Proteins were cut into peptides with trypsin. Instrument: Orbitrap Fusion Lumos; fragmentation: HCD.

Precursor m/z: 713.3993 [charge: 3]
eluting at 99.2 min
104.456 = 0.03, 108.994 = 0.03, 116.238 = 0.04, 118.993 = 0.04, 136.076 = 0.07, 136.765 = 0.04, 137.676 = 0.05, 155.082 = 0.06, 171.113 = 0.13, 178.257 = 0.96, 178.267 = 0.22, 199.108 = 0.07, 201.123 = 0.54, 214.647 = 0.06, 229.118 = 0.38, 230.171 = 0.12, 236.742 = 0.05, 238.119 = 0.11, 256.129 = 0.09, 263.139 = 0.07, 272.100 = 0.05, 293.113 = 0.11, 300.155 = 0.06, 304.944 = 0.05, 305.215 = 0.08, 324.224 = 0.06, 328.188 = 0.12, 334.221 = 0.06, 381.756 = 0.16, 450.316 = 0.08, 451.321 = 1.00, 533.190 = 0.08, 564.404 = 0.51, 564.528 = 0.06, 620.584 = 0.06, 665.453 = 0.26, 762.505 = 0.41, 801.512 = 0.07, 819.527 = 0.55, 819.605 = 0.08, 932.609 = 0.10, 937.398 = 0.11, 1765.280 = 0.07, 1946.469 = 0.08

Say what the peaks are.
* 451.321 = y1
* 564.404 = y2
* 665.453 = y3
* 762.505 = y4
* 381.756 = y4(2+)
* 819.527 = y5
* 932.609 = y6
* 229.118 = b2
* 328.188 = b3
* 937.398 = b8
* 324.224 = y3-18(2+)
* 801.512 = y5-18
* 201.123 = a2
* 155.082 = int(GP)
* 171.113 = int(LG)
* 199.108 = int(PT)
* 238.119 = int(GPT-18)
* 256.129 = int(GPT)
* 263.139 = int(VY)
* 293.113 = int(YE)
* 300.155 = int(GEL)
* 136.076 = immonium Y
* 305.215 = intact tag

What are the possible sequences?
1. DIVYEMGELGVLGPTIK[TMTpro]: 99%